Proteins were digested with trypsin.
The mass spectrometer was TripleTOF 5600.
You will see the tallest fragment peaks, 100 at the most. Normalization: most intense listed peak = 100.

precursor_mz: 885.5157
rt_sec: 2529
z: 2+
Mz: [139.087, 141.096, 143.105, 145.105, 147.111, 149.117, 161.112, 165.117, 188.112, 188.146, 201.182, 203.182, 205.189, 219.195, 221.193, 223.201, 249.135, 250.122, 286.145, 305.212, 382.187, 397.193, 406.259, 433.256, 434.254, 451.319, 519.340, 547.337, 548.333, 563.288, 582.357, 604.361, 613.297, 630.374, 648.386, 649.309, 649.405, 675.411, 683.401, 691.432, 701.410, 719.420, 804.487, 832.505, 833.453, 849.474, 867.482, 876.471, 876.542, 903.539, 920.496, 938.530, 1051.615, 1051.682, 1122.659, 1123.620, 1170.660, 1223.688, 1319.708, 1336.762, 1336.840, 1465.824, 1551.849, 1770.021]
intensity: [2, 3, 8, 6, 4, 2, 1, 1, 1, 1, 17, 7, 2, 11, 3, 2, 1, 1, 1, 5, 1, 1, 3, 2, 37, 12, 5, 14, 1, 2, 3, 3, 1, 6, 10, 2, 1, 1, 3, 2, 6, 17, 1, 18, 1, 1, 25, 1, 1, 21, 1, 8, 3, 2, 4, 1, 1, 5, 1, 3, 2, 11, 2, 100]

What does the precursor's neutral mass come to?
From (m/z − 1.00728) × 2 we get 1769.017 Da.

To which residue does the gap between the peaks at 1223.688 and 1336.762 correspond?
Measured gap 113.074 versus residue mass 113.084: a match to leucine or isoleucine (L/I).

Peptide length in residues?
Its length is 11 residues.

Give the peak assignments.
y1 +K(+304.21) 451.319; y2 +M 582.357; y3 +T 683.401; y5 +PS 867.482; y6 +A 938.530; y7 +L 1051.615; y8 +A 1122.659; y9 +T 1223.688; y10 +I 1336.762; b1 +(+304.21)-E 434.254; b2 +I 547.337; b3 +T 648.386; b4 +A 719.420; b5 +L 832.505; b6 +A 903.539; b10 1319.708; y5-H2O 849.474; b3-H2O 630.374; b4-H2O 701.410; b9-H2O 1170.660; a1 406.259; a2 519.340; precursor 1770.021; intact tag 305.212

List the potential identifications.
(+304.21)-EITALAPSTMK(+304.21), probability 0.99